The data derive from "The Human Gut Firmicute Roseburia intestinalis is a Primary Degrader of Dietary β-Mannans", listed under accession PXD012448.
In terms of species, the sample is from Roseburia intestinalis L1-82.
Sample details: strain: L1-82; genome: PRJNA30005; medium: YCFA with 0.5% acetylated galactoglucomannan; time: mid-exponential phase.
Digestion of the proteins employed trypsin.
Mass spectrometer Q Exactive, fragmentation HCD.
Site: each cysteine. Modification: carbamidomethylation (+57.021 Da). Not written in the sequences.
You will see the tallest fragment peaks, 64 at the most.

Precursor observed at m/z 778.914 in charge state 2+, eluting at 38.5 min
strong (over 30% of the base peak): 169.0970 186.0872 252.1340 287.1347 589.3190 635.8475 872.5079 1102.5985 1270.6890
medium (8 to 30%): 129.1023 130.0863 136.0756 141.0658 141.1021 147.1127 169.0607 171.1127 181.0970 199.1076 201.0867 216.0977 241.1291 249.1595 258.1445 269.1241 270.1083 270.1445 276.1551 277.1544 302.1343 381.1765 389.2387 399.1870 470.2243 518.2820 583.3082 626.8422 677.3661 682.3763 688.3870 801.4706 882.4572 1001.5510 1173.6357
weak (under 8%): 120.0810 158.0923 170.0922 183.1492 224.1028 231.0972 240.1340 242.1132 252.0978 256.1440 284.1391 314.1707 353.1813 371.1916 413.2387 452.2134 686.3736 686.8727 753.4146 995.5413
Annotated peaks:
y1-H2O: 129.10
y1-NH3: 130.09
PA-CO internal: 141.10
y1: 147.11
a2: 158.09
b2-NH3: 169.06
PA internal: 169.10
VA internal: 171.11
TP-H2O internal: 181.10
b2: 186.09
TP internal: 199.11
EA internal: 201.09
NT internal: 216.10
TE internal: 231.10
TPA-H2O internal: 252.13
y2-H2O: 258.14
b3-H2O: 269.12
b3-NH3: 270.11
TPA internal: 270.14
y2: 276.16
b3: 287.13
ATE internal: 302.13
EAL internal: 314.17
TPAT internal: 371.19
y3: 389.24
PATE internal: 399.19
EALV internal: 413.24
PATEA internal: 470.22
y4: 518.28
PATEAL internal: 583.31
y5: 589.32
y12-H2O^2: 626.84
y12^2: 635.85
y13-H2O^2: 677.37
y13^2: 686.37
y13^2 iso1: 686.87
y6: 688.39
y7: 801.47
y8: 872.51
y9: 1001.55
y10: 1102.60
y11: 1173.64
y12: 1270.69
ID: ANTPATEALVAELEK, very high
Modified residues: none; Calculated monoisotopic mass: 1555.8094 Da; Matched intensity: 83%; Bond coverage: 13 of 14; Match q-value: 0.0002; Protein: Pyruvate:ferredoxin oxidoreductase (nifJ, C7GD83); Observed mass: 1555.813 Da